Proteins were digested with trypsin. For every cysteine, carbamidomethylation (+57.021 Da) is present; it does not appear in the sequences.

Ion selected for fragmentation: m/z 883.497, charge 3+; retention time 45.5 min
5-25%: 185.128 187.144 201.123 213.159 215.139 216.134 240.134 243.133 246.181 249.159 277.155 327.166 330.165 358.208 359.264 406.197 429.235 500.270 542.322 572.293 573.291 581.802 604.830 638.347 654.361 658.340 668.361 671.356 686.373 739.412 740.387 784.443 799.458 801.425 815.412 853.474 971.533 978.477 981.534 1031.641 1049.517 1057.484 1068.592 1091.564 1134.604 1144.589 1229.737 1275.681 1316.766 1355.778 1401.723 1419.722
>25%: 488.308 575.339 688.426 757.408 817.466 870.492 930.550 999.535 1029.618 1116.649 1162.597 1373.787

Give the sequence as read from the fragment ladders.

Precursor m/z = 883.497, charge = 3+, neutral mass = 2647.469 Da.

The y series goes from the C-terminus, and its starting value is water plus a proton (19.018):
y2 246.181: +227.163 = possibly K + V
y3 359.264: +113.083 = L/I
y4 488.308: +129.044 = E
y5 575.339: +87.031 = S
y6 688.426: +113.087 = L/I
y7 817.466: +129.040 = E
y8 930.550: +113.084 = L/I
y9 1029.618: +99.068 = V
y10 1116.649: +87.031 = S
y11 1229.737: +113.088 = L/I
y12 1316.766: +87.029 = S
y13 1373.787: +57.021 = G
Going from the last y ion to the whole peptide (MH+): 1274.69 = a stretch that the mass alone does not identify

b ladder (N-terminus first), start = proton (1.007):
b2 185.128: +184.121 = possibly A + L/I
b(n) 658.340: +473.212 = a stretch that the mass alone does not identify
b(n) 757.408: +99.068 = V
b(n) 870.492: +113.084 = L/I
b(n) 999.535: +129.043 = E
b(n) 1162.597: +163.062 = Y
b(n) 1275.681: +113.084 = L/I

Result: {184.121}{473.212}VLEYLGSLSVLELSEL{227.163}, incomplete where a mass is shown. I and L are not distinguished.

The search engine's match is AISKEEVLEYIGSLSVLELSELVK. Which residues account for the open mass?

AI accounts for the 184.121 gap (calc. 184.121).
SKEE accounts for the 473.212 gap (calc. 473.212).
VK accounts for the 227.163 gap (calc. 227.163).
The whole peptide comes to 2647.457 Da, against 2647.469 measured.

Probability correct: 99%
Peak labels: 246.18 [y_2 +VK], 359.26 [y_3 +L], 488.31 [y_4 +E], 575.34 [y_5 +S], 688.43 [y_6 +L], 817.47 [y_7 +E], 930.55 [y_8 +L], 1029.62 [y_9 +V], 1116.65 [y_10 +S], 1229.74 [y_11 +L], 1316.77 [y_12 +S], 1373.79 [y_13 +G], 185.13 [b_2 +AI], 658.34 [b_6], 757.41 [b_7 +V], 870.49 [b_8 +L], 999.54 [b_9 +E], 500.27 [b_9^2], 1162.60 [b_10 +Y], 581.80 [b_10^2], 1275.68 [b_11 +I], 638.35 [b_11^2], 799.46 [y_7-H2O], 1355.78 [y_13-H2O], 740.39 [b_7-NH3], 1144.59 [b_10-H2O], 573.29 [b_10-NH3^2], 1401.72 [b_13-H2O], 801.43 [b_15-H2O^2], 971.53 [a_9], 1134.60 [a_10], 201.12 [int. IS], 213.16 [int. VL], 215.14 [int. LE-CO], 216.13 [int. SK], 243.13 [int. LE], 249.16 [int. YI-CO], 277.16 [int. YI], 330.17 [int. ELS], 406.20 [int. LEY], 429.24 [int. SVLE]